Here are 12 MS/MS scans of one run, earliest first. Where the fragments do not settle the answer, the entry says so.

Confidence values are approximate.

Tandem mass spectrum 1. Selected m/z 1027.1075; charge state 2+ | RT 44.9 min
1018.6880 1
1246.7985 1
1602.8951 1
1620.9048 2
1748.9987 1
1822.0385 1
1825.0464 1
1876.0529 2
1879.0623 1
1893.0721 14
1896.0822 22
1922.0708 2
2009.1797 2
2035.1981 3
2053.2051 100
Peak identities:
- 1246.7985: y5+
- 1602.8951: b10+
- 2053.2051: precursor+
Top hit: (tmtpro)-GSGTAEVELK(tmtpro)K(tmtpro) plus a sodium ion in place of a proton (+21.982 Da), site not determined - low, 40%
Precursor neutral mass: 2052.200 Da

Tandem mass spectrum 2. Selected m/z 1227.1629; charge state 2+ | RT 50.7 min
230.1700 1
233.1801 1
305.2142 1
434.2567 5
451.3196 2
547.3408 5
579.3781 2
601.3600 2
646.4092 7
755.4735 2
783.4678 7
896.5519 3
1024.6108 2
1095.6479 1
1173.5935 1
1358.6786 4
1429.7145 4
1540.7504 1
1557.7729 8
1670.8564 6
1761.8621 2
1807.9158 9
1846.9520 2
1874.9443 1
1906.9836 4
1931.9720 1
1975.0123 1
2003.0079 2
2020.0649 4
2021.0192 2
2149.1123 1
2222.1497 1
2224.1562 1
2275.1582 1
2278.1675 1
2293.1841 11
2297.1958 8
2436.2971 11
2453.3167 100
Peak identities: no ion series assigned
Top hit: not identified
Precursor neutral mass: 2452.311 Da

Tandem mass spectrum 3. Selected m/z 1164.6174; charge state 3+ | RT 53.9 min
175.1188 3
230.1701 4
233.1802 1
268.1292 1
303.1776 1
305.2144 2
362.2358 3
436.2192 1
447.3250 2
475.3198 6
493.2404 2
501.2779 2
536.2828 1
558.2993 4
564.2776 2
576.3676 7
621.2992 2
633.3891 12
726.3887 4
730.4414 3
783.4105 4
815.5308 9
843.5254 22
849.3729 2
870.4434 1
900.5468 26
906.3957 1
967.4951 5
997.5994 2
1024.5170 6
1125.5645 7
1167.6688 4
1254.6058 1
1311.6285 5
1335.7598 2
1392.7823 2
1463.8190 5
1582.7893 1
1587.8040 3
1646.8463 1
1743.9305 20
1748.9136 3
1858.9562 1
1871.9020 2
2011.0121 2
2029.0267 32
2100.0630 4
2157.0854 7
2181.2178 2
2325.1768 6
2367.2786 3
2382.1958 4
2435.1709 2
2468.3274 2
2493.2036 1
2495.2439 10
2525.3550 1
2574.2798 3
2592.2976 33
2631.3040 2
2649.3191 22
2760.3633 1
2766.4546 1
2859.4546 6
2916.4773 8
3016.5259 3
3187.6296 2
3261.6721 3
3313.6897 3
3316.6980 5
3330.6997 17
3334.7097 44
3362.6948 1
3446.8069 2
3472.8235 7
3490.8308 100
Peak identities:
- 175.1188: y1+
- 268.1292: int GPP(ox)
- 303.1776: y3+
- 305.2144: whole tag
- 362.2358: b1+
- 436.2192: int PP(ox)GPA
- 447.3250: a2+
- 475.3198: b2+
- 493.2404: int PP(ox)GPAG
- 501.2779: y5+
- 558.2993: y6+
- 576.3676: b3+
- 633.3891: b4+
- 726.3887: y8+
- 730.4414: b5+
- 783.4105: y9+
- 815.5308: a6+
- 843.5254: b6+
- 870.4434: y10+
- 900.5468: b7+
- 967.4951: y11+
- 997.5994: b8+
- 1024.5170: y12+
- 1125.5645: y13+
- 1167.6688: b10+
- 1254.6058: y14+
- 1311.6285: y15+
- 1335.7598: b12+
- 1392.7823: b13+
- 1463.8190: b14+
- 1743.9305: y16+
- 1748.9136: b17+
- 1858.9562: y17+
- 2011.0121: y19-H2O+
- 2029.0267: y19+
- 2100.0630: y20+
- 2157.0854: y21+
- 2181.2178: b18+
- 2325.1768: y23+
- 2367.2786: b20+
- 2382.1958: y24+
- 2468.3274: b21+
- 2495.2439: y25+
- 2525.3550: b22+
- 2574.2798: y26-H2O+
- 2592.2976: y26+
- 2631.3040: y27-H2O+
- 2649.3191: y27+
- 2766.4546: b25+
- 2859.4546: y29+
- 2916.4773: y30+
Top hit: (tmtpro)-GLTGPIGPP(ox)GPAGAP(ox)GDK(tmtpro)GETGPSGPAGPTGAR - moderate, 75%
Precursor neutral mass: 3490.830 Da

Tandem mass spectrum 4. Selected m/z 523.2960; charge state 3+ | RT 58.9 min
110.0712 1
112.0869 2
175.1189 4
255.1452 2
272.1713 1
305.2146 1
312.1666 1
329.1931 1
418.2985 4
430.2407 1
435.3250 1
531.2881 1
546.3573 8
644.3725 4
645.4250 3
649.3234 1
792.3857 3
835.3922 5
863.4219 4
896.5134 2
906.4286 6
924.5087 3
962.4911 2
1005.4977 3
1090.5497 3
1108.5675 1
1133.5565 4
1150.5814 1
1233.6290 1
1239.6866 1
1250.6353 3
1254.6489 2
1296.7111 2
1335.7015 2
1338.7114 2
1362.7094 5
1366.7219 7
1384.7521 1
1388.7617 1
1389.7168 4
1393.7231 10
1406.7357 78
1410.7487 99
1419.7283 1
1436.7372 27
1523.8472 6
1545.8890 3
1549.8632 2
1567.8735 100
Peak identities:
- 112.0869: Imm-R-NH3
- 175.1189: y1+
- 255.1452: y2-NH3+
- 272.1713: y2+
- 305.2146: whole tag
- 312.1666: y3-NH3+
- 329.1931: y3+
- 418.2985: b1+
- 430.2407: y4+
- 531.2881: y5+
- 546.3573: b2+
- 644.3725: y6+
- 645.4250: b3+
- 835.3922: y8-NH3+
- 896.5134: a6+
- 906.4286: y9-NH3+
- 924.5087: b6+
- 1005.4977: y10-NH3+
- 1133.5565: y11-NH3+
- 1150.5814: y11+
- 1239.6866: b9+
- 1296.7111: b10+
- 1567.8735: precursor+
Top hit: (tmtpro)-LQVAGEITTGPR + a sodium ion in place of a proton (+21.982 Da) (site open) - low, 40%
Precursor neutral mass: 1566.866 Da

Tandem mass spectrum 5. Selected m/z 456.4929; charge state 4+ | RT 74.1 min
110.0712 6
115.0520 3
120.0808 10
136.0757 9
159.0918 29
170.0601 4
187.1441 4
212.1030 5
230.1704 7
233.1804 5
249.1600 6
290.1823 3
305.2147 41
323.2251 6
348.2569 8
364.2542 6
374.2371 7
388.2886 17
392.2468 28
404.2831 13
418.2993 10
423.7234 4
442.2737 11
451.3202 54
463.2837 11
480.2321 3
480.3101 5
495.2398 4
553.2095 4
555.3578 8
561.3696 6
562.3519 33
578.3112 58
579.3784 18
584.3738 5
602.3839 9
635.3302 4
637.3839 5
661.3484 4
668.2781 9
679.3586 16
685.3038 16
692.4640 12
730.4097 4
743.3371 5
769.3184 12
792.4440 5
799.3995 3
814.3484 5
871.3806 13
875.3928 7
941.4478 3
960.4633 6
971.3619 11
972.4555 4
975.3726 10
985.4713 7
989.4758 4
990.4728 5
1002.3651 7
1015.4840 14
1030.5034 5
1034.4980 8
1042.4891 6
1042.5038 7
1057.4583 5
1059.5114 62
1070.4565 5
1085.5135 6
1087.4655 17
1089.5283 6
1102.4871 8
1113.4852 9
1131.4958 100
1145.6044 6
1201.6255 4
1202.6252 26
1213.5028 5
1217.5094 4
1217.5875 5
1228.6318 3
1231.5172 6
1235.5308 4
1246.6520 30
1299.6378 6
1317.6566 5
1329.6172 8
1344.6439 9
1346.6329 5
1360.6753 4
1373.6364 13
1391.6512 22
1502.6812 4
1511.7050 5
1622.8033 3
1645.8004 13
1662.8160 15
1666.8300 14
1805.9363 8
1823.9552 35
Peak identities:
- 159.0918: Imm-W
- 305.2147: whole tag
- 364.2542: a1+
- 392.2468: b1+
- 451.3202: y1+
- 463.2837: b2+
- 561.3696: y2-H2O+
- 562.3519: y2-NH3+
- 578.3112: b3+
- 579.3784: y2+
- 661.3484: b4-H2O+
- 679.3586: b4+
- 692.4640: y3+
- 792.4440: b5+
- 1113.4852: b7-H2O+
- 1131.4958: b7+
- 1228.6318: y7-NH3+
- 1360.6753: y8+
Top hit: (tmtpro)-SADTLWDIQK(tmtpro) plus a calcium ion in place of two protons (+37.947 Da), site not determined - high, 90%
Protein: L-lactate dehydrogenase B chain (Ldhb, P42123); Precursor neutral mass: 1821.942 Da

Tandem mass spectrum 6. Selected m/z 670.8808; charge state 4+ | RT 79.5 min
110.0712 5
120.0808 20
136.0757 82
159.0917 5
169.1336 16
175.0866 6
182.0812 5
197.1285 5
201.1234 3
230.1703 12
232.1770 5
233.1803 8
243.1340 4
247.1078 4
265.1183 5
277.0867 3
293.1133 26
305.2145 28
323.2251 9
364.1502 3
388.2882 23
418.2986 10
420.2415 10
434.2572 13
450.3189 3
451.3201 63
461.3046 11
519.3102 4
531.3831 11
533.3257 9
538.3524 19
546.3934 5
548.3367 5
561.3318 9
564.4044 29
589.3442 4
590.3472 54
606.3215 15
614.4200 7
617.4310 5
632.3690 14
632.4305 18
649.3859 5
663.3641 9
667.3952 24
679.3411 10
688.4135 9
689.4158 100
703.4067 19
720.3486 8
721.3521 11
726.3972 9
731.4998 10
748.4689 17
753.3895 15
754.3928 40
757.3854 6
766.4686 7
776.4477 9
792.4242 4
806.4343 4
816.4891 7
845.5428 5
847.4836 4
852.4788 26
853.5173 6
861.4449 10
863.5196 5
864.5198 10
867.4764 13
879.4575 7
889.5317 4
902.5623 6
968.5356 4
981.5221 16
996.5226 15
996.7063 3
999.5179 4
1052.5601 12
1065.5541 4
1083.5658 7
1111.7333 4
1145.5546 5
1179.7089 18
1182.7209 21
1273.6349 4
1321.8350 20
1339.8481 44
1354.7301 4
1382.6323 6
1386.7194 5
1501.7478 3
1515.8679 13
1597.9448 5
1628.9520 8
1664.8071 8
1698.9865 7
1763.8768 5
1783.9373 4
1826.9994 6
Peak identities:
- 136.0757: Imm-Y
- 159.0917: Imm-W
- 305.2145: whole tag
- 364.1502: int YEA
- 434.2572: b1+
- 451.3201: y1+
- 533.3257: b2+
- 546.3934: y2-H2O+
- 564.4044: y2+
- 590.3472: b3+
- 617.4310: int ALK(tmtpro)
- 663.3641: int K(tmtpro)DD
- 689.4158: b4+
- 748.4689: y3-H2O+
- 776.4477: int LK(tmtpro)DD
- 852.4788: b5+
- 853.5173: y4+
- 968.5356: y5+
- 981.5221: b6+
- 1052.5601: b7+
- 1065.5541: y6-H2O+
- 1083.5658: y6+
- 1515.8679: y7+
- 1597.9448: b9+
- 1628.9520: y8+
Top hit: (tmtpro)-EVGVYEALK(tmtpro)DDSW(ox)LK(tmtpro) - moderate, 75%
Precursor neutral mass: 2679.494 Da

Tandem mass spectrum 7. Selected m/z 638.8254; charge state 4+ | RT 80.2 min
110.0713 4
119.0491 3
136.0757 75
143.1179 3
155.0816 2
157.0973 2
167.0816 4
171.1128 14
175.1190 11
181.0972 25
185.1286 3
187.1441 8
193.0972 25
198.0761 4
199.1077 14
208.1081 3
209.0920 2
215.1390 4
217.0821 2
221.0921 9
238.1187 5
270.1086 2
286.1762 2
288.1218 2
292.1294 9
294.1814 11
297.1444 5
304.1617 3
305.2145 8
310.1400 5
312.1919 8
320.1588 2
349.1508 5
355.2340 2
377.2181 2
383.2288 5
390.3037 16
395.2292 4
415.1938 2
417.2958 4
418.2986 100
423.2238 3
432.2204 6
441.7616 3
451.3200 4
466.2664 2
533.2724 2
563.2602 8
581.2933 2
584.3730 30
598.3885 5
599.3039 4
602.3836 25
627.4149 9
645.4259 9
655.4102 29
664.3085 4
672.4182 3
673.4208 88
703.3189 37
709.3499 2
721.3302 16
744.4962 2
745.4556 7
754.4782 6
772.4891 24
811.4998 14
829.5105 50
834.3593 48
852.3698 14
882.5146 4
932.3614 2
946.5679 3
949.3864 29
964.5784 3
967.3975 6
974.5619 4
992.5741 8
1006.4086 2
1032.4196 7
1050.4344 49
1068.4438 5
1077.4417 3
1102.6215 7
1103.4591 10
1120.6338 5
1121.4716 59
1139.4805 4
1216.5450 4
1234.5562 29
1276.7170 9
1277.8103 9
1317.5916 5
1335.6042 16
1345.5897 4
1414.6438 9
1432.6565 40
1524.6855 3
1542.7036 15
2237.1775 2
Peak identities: no ion series assigned
Top hit: unknown
Precursor neutral mass: 2551.272 Da

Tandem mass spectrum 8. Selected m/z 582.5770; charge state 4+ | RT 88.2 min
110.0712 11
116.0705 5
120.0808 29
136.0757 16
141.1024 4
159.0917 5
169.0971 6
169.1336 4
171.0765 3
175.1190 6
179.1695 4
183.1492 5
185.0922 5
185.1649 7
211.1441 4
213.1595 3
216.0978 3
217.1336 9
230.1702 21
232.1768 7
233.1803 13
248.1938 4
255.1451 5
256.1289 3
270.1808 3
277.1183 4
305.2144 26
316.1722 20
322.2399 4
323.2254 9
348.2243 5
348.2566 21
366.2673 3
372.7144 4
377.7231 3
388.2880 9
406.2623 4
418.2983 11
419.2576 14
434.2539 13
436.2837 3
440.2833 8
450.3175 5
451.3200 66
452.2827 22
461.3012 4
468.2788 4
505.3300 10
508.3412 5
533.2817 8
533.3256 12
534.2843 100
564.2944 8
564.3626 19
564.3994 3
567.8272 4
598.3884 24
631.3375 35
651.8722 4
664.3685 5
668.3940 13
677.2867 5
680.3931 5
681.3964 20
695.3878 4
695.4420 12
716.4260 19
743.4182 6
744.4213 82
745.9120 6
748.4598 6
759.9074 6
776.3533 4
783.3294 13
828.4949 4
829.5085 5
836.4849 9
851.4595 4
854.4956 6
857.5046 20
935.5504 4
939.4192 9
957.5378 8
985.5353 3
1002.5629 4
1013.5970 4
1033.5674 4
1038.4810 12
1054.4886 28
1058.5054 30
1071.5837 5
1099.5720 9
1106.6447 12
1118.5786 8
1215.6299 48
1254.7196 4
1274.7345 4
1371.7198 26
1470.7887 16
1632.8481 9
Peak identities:
- 120.0808: Imm-F
- 141.1024: int PA-CO
- 169.0971: int PA
- 183.1492: int PL-CO
- 185.1649: int LV-CO
- 211.1441: int PL
- 213.1595: int LV
- 256.1289: int PAS
- 270.1808: int LVG
- 305.2144: whole tag
- 348.2243: y3++
- 419.2576: b1+
- 451.3200: y1+
- 534.2843: b2+
- 598.3884: y2+
- 631.3375: b3+
- 695.4420: y3+
- 716.4260: a4+
- 744.4213: b4+
- 829.5085: a5+
- 857.5046: b5+
- 1013.5970: b7+
- 1118.5786: y7+
- 1215.6299: y8+
- 1371.7198: y10+
- 1470.7887: y11+
- 1632.8481: b13+
Top hit: (tmtpro)-NDPLLVGVPASENPFK(tmtpro) with a sodium ion in place of a proton (+21.982 Da) (unlocalised) - high, 90%
Protein: Guanine nucleotide-binding protein G(I)/G(S)/G(O) subunit gamma-7 (Gng7, P43425); Precursor neutral mass: 2326.279 Da

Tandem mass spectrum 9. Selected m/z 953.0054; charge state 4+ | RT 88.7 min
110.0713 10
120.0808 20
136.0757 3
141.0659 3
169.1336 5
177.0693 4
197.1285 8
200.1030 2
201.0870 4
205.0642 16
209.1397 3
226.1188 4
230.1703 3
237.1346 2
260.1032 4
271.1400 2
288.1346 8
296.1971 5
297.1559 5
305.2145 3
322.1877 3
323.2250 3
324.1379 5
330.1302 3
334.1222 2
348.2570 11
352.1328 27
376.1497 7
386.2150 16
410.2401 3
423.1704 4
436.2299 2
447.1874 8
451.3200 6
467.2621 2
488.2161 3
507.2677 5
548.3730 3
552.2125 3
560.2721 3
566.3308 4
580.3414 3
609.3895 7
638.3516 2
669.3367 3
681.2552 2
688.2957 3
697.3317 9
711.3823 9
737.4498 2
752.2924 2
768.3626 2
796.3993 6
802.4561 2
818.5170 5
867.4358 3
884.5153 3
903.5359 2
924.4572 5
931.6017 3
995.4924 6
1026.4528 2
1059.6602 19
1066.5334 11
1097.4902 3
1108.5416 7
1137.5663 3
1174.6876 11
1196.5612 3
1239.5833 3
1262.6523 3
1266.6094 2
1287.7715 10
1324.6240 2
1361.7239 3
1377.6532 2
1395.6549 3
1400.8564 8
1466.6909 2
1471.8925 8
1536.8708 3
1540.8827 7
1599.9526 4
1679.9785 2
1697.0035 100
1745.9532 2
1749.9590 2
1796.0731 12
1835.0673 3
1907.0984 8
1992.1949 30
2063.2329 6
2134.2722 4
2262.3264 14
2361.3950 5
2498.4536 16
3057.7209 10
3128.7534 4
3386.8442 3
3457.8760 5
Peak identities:
- 110.0713: Imm-H
- 120.0808: Imm-F
- 136.0757: Imm-Y
- 141.0659: b2-CH4SO+
- 169.1336: int PV-CO
- 177.0693: a2+
- 197.1285: int PV
- 200.1030: int QA
- 201.0870: int AE
- 205.0642: b2+
- 209.1397: int HV-CO
- 226.1188: int PQ
- 237.1346: int HV
- 271.1400: int GAAA
- 288.1346: b3-CH4SO+
- 296.1971: int PVV
- 297.1559: int PQA
- 305.2145: whole tag
- 322.1877: int AIH
- 324.1379: a3+
- 330.1302: int AEE
- 334.1222: b3-H2O+
- 352.1328: b3+
- 376.1497: int PYD
- 386.2150: y4+
- 410.2401: int PQAL
- 423.1704: b4+
- 447.1874: int APYD
- 488.2161: b5-CH4SO+
- 552.2125: b5+
- 560.2721: int PYDAI
- 638.3516: int PQALID
- 681.2552: b6+
- 688.2957: b7-CH4SO+
- 697.3317: int PYDAIH
- 752.2924: b7+
- 818.5170: y5+
- 931.6017: y6+
- 1059.6602: y7+
- 1174.6876: y8+
- 1196.5612: b24-NH3++
- 1287.7715: y9+
- 1400.8564: y10+
- 1471.8925: y11+
- 1599.9526: y12+
- 1679.9785: y13-NH3+
- 1697.0035: y13+
- 1796.0731: y14+
- 1992.1949: y16+
- 2063.2329: y17+
- 2134.2722: y18+
- 2262.3264: y20+
- 2361.3950: y21+
- 2498.4536: y22+
- 3057.7209: y27+
- 3128.7534: y28+
- 3386.8442: y30+
- 3457.8760: y31+
Top hit: M(ox)GFAEEAPYDAIHVGAAAPVVPQALIDQLK(tmtpro)PGGR - very high, 99%
Bond coverage: 23 of 33; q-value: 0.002; Protein: Protein-L-isoaspartate(D-aspartate) O-methyltransferase (Pcmt1, P22062); Precursor neutral mass: 3807.992 Da

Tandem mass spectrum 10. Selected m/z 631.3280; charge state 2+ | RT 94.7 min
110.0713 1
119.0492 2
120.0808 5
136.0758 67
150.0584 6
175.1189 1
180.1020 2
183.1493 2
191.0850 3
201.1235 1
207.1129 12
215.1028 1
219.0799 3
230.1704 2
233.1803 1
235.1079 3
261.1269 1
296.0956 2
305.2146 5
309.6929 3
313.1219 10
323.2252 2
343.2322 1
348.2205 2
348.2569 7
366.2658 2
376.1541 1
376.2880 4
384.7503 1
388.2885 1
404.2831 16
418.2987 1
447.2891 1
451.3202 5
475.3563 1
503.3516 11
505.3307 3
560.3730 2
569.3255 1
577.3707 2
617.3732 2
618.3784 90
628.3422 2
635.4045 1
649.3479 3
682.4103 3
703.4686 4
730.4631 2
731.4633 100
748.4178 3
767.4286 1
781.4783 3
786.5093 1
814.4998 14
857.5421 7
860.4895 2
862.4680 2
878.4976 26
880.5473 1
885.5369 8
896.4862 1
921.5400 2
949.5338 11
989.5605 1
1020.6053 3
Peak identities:
- 136.0758: Imm-Y
- 150.0584: y1+
- 191.0850: int M(ox)A-CO
- 207.1129: int AY-CO
- 215.1028: int VD
- 219.0799: int M(ox)A
- 235.1079: int AY
- 261.1269: int LM(ox)
- 305.2146: whole tag
- 313.1219: y2+
- 376.1541: int DLM(ox)
- 376.2880: a1+
- 404.2831: b1+
- 475.3563: a2+
- 503.3516: b2+
- 618.3784: b3+
- 703.4686: a4+
- 731.4633: b4+
- 814.4998: b5-CH4SO+
- 860.4895: b5-H2O+
- 878.4976: b5+
- 885.5369: b6-CH4SO+
- 921.5400: a6+
- 949.5338: b6+
Top hit: (tmtpro)-VVDLM(ox)AYM - very high, 99%
Bond coverage: 7 of 7; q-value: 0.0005; Precursor neutral mass: 1260.641 Da; Specificity: one end was not made by the enzyme

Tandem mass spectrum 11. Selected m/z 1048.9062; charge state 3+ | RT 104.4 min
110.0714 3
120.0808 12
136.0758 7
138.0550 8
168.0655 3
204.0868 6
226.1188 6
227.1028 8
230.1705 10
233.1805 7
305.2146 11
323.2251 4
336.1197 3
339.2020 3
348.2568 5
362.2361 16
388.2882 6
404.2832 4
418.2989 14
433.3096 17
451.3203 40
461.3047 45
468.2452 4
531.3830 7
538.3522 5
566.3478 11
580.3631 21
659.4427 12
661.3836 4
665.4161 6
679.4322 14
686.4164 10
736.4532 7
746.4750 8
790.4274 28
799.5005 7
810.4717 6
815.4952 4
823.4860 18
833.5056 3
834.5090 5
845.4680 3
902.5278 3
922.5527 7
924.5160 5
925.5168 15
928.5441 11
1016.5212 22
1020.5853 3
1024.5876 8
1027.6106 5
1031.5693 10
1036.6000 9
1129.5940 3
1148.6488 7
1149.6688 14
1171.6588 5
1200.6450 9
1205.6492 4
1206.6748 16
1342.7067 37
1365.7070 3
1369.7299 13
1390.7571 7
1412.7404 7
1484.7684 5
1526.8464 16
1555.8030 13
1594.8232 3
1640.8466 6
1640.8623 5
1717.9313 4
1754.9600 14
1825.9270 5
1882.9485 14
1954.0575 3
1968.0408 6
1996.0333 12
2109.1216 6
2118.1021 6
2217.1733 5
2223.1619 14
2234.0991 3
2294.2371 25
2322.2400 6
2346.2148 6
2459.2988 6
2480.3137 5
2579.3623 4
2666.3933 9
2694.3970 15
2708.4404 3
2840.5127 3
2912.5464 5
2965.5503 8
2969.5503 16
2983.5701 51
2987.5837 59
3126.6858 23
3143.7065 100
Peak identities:
- 120.0808: Imm-F
- 305.2146: whole tag
- 339.2020: int PQI
- 362.2361: b1+
- 433.3096: a2+
- 451.3203: y1+
- 461.3047: b2+
- 468.2452: int PQIE
- 566.3478: y2+
- 665.4161: y3+
- 686.4164: b4+
- 736.4532: y4+
- 799.5005: b5+
- 823.4860: y5+
- 922.5527: y6+
- 928.5441: b6+
- 1027.6106: b7+
- 1036.6000: y7+
- 1342.7067: y22++
- 1390.7571: b10+
- 1640.8466: b12+
- 1754.9600: y14+
- 1825.9270: b14+
- 1882.9485: b15+
- 1968.0408: a16+
- 1996.0333: b16+
- 2109.1216: b17+
- 2118.1021: y17+
- 2217.1733: y18+
- 2223.1619: b18+
- 2294.2371: a19+
- 2322.2400: b19+
- 2346.2148: y19+
- 2459.2988: y20+
- 2480.3137: b21+
- 2579.3623: b22+
- 2666.3933: y22-H2O+
- 2694.3970: b23+
Top hit: (tmtpro)-GVPQIEVTFDIDANGILNVSAVDK(tmtpro) with a sodium ion in place of a proton (+21.982 Da) (unlocalised) - high, 90%
Precursor neutral mass: 3143.697 Da

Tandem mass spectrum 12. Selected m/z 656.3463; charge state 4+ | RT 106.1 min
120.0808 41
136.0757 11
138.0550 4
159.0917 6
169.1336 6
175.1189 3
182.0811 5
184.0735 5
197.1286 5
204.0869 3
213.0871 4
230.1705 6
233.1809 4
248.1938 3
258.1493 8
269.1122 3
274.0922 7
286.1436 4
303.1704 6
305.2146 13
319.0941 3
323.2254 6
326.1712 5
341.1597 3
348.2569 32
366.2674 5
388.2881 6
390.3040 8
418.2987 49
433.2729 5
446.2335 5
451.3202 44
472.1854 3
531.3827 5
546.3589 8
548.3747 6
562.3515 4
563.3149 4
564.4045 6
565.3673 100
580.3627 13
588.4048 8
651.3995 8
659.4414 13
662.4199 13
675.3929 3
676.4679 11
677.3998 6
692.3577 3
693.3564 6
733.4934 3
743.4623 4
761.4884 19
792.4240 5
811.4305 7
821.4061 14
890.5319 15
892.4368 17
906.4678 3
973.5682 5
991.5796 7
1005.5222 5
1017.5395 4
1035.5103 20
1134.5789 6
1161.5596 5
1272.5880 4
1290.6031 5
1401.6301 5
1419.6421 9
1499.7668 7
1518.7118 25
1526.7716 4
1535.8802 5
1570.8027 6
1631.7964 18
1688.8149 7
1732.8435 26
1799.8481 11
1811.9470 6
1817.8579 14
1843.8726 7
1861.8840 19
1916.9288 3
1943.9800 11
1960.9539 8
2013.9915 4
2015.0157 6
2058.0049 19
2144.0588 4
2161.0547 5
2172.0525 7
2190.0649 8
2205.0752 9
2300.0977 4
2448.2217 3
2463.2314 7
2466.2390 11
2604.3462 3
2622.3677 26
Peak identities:
- 120.0808: Imm-F
- 169.1336: int PV-CO
- 197.1286: int PV
- 305.2146: whole tag
- 326.1712: int PVE
- 390.3040: a1+
- 418.2987: b1+
- 451.3202: y1+
- 562.3515: y2-H2O+
- 565.3673: b2+
- 580.3627: y2+
- 651.3995: y3+
- 662.4199: b3+
- 733.4934: a4+
- 761.4884: b4+
- 811.4305: y4+
- 890.5319: b5+
- 973.5682: b6-H2O+
- 991.5796: b6+
- 1272.5880: y8-H2O+
- 1290.6031: y8+
- 1401.6301: y9-H2O+
- 1419.6421: y9+
- 1499.7668: b10+
- 1518.7118: y10+
- 1570.8027: b11+
- 1631.7964: y11+
- 1732.8435: y12+
- 1811.9470: b13+
- 1843.8726: y13-H2O+
- 1861.8840: y13+
- 1960.9539: y14+
- 2058.0049: y15+
- 2144.0588: a16+
- 2172.0525: b16+
- 2205.0752: y16+
- 2622.3677: precursor+
Top hit: (tmtpro)-IFPVETLVEEAIQC(cam)AEK(tmtpro) with a calcium ion in place of two protons (+37.947 Da) (unlocalised) - high, 90%
Protein: Enoyl-CoA hydratase, mitochondrial (Echs1, P14604); Precursor neutral mass: 2621.356 Da

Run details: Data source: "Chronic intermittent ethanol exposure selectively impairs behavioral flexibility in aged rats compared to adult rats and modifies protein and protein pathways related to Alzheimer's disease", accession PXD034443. Sample species: Rattus norvegicus. Sample conditions: material: hippocampus; time: aged (70 weeks old at start); tmt mix: ethanol gavage and water gavage rats; fraction: 4. The proteins had been digested by trypsin. The mass spectrometer was Q Exactive HF.